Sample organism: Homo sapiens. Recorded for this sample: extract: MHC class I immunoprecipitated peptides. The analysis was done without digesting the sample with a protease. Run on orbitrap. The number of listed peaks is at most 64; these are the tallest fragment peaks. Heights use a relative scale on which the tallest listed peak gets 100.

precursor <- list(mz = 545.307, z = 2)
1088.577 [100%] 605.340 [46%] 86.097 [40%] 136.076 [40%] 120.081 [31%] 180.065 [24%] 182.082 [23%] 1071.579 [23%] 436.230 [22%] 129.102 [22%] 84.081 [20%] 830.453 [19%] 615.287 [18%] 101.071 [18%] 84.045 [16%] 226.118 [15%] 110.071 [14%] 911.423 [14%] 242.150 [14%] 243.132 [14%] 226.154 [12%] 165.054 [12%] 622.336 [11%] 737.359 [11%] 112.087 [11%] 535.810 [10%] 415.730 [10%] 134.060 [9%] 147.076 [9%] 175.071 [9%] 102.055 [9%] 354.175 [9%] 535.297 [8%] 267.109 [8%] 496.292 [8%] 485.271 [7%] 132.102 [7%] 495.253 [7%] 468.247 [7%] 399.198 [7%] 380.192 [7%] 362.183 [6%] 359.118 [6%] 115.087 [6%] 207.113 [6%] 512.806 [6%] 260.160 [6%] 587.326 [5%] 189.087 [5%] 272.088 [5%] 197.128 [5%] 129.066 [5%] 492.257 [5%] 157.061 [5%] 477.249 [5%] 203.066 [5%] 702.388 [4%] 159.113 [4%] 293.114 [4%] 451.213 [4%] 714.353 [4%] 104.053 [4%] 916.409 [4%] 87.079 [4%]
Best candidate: KPHEIPQQL
Chance of being right: 99%
Monoisotopic mass: 1088.5978 Da | Cleavages seen: 6 of 8 | Source protein: Sentrin-specific protease 2 (SENP2, Q9HC62) | Location: 535-543 | Species: Homo sapiens | Residues the ladder does not order: K1-P2, H3-E4
Fragment annotation: 605.340 -> b5; 86.097 -> imm(L/I); 84.081 -> imm(K-NH3); 830.453 -> b7; 101.071 -> imm(Q); 84.045 -> imm(E-H2O); 110.071 -> imm(H); 242.150 -> y2-H2O; 243.132 -> y2-NH3; 226.154 -> b2; 415.730 -> b7++; 102.055 -> imm(E); 354.175 -> int PQQ; 485.271 -> y4; 132.102 -> y1; 468.247 -> y4-NH3; 380.192 -> int HEI; 362.183 -> int HEI-H2O; 260.160 -> y2; 587.326 -> b5-H2O; 492.257 -> b4; 702.388 -> b6